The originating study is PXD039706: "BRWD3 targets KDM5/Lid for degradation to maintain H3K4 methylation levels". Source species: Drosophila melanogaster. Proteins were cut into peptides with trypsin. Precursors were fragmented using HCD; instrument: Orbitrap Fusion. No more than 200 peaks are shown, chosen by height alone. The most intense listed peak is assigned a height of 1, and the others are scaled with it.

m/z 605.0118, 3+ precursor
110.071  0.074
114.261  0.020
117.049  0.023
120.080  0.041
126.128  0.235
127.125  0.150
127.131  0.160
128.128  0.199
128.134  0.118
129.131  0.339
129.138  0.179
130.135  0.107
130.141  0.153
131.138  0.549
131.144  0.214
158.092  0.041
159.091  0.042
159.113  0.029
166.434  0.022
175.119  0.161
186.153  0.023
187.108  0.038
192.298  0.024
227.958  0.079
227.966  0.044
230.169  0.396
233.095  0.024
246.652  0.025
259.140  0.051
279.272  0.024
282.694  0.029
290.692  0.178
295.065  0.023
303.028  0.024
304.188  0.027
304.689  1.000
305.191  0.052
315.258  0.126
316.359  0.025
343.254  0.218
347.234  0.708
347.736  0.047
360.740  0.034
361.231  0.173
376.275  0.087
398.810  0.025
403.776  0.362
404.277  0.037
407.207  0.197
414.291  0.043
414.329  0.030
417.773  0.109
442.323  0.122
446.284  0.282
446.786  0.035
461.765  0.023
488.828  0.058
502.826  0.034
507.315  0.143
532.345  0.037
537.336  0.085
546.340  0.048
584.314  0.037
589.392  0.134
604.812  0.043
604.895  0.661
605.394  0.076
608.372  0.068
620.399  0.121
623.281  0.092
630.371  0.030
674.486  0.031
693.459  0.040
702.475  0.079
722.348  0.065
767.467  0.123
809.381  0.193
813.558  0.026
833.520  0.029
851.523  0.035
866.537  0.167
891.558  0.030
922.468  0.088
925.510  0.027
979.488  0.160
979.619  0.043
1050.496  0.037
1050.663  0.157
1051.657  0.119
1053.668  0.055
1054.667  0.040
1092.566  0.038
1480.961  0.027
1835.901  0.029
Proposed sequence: [+229.1629]-IAH[+57.0215]LLGLSVTDMTR
Posterior probability: 0.90
Competing matches: nothing close
Molecular formula: C76[13C]4H138N21[15N]O23S | Mass error: +0.3 ppm | Bonds covered: 11 of 13 | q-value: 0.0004 | Neutral mass: 1812.014 Da
Interpreted peaks:
  175.119 y1+ +R
  407.207 y3+ +MT
  623.281 y5+ +TD
  722.348 y6+ +V
  809.381 y7+ +S
  922.468 y8+ +L
  979.488 y9+ +G
  1092.566 y10+ +L
  343.254 b1+ +[+229.1629]-I
  414.291 b2+ +A
  608.372 b3+ +H[+57.0215]
  304.689 b3++
  361.231 b4++ +L
  417.773 b5++ +L
  891.558 b6+ +G
  446.284 b6++
  502.826 b7++ +L
  546.340 b8++ +S
  158.092 y1-NH3+
  259.140 y2-NH3+
  537.336 b8-H2O++
  315.258 a1+
  159.113 int(SV-CO)
  187.108 int(SV)
  233.095 int(MT)
  110.071 imm(H)
  230.169 whole tag
  126.128 tag reporter
  127.125 tag reporter
  127.131 tag reporter
  128.128 tag reporter
  128.134 tag reporter
  129.131 tag reporter
  129.138 tag reporter
  130.135 tag reporter
  130.141 tag reporter
  131.138 tag reporter
  131.144 tag reporter
  305.191 b3++ M+1
  446.786 b6++ M+1